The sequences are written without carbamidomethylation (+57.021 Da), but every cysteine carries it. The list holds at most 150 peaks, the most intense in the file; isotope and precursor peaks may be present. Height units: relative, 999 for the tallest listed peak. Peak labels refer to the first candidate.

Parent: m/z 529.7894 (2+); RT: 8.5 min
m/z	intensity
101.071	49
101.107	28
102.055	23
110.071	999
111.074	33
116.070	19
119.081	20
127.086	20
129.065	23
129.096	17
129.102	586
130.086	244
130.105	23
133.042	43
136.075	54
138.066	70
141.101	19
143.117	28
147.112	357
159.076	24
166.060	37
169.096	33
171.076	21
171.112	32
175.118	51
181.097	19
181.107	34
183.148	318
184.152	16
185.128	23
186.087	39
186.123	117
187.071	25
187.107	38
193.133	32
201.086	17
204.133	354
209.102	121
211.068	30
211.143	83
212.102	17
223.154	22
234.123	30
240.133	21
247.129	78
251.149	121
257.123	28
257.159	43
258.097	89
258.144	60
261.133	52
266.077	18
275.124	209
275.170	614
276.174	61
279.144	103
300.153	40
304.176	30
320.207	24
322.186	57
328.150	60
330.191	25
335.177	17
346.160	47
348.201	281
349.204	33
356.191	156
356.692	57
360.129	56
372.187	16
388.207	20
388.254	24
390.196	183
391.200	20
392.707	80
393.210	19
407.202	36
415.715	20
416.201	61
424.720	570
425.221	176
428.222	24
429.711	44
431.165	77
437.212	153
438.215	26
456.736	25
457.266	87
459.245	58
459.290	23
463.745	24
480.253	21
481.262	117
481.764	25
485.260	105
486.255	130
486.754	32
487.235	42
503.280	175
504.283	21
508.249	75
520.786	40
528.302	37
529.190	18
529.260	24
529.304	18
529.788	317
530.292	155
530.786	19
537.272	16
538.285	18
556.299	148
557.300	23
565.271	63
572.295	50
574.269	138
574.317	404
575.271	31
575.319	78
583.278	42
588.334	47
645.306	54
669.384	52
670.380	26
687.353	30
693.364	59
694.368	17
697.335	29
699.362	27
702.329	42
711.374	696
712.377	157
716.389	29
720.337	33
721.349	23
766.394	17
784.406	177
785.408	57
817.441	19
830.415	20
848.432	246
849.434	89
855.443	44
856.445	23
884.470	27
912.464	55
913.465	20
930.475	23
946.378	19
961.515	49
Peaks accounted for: 147.112 is y1 +K, 204.133 is y2 +G, 275.170 is y3 +A, 390.196 is y4 +D, 503.280 is y5 +I, 574.317 is y6 +A, 711.374 is y7 +H, 356.191 is y7++, 848.432 is y8 +H, 424.720 is y8++, 961.515 is y9 +L, 481.262 is y9++, 211.143 is b2 +PL, 348.201 is b3 +H, 485.260 is b4 +H, 556.299 is b5 +A, 669.384 is b6 +I, 784.406 is b7 +D, 392.707 is b7++, 855.443 is b8 +A, 428.222 is b8++, 912.464 is b9 +G, 456.736 is b9++, 129.102 is y1-H2O, 130.086 is y1-NH3, 186.123 is y2-H2O, 187.107 is y2-NH3, 257.159 is y3-H2O, 258.144 is y3-NH3, 372.187 is y4-H2O, 486.255 is y5-NH3, 693.364 is y7-H2O, 830.415 is y8-H2O, 415.715 is y8-H2O++, 193.133 is b2-H2O, 330.191 is b3-H2O, 538.285 is b5-H2O, 766.394 is b7-H2O, 183.148 is a2, 320.207 is a3, 457.266 is a4, 528.302 is a5, 884.470 is a9, 520.786 is precursor-H2O++, 529.788 is precursor++, 101.071 is AG-CO internal, 129.065 is AG internal, 159.076 is DA-CO internal, 181.107 is HA-CO internal, 185.128 is AI internal, 187.071 is DA internal, 209.102 is HA internal, 223.154 is LH-CO internal, 247.129 is HH-CO internal, 251.149 is LH internal, 275.124 is HH internal, 300.153 is AID internal, 322.186 is HAI internal, 346.160 is HHA internal, 388.207 is LHH internal, 437.212 is HAID internal, 459.245 is LHHA internal, 101.107 is immonium K, 110.071 is immonium H, 111.074 is immonium H M+1, 130.105 is y1-H2O M+1, 184.152 is a2 M+1, 276.174 is y3 M+1, 349.204 is b3 M+1, 356.692 is y7++ M+1, 391.200 is y4 M+1, 393.210 is b7++ M+1, 425.221 is y8++ M+1, 438.215 is HAID internal M+1, 481.764 is y9++ M+1, 504.283 is y5 M+1, 529.304 is a5 M+1, 530.292 is precursor++ M+1, 557.300 is b5 M+1, 575.319 is y6 M+1, 694.368 is y7-H2O M+1, 712.377 is y7 M+1, 785.408 is b7 M+1, 849.434 is y8 M+1, 856.445 is b8 M+1, 913.465 is b9 M+1
Putative peptide: PLHHAIDAGK
Reliability: high
Competing matches: none
Elemental formula: C47H75N15O13 | Bonds covered: 9 of 9 | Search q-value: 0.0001 | Observed mass: 1057.564 Da | Specificity: one end was not made by the enzyme | Residues whose order the peaks leave open: none

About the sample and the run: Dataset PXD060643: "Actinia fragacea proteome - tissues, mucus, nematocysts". The sample under study is from Actinia fragacea. Sample details: extract: SDT buffer protein extract, trypsin digest. Proteins were digested with trypsin. Fragment spectra were generated by HCD and measured on Q Exactive HF.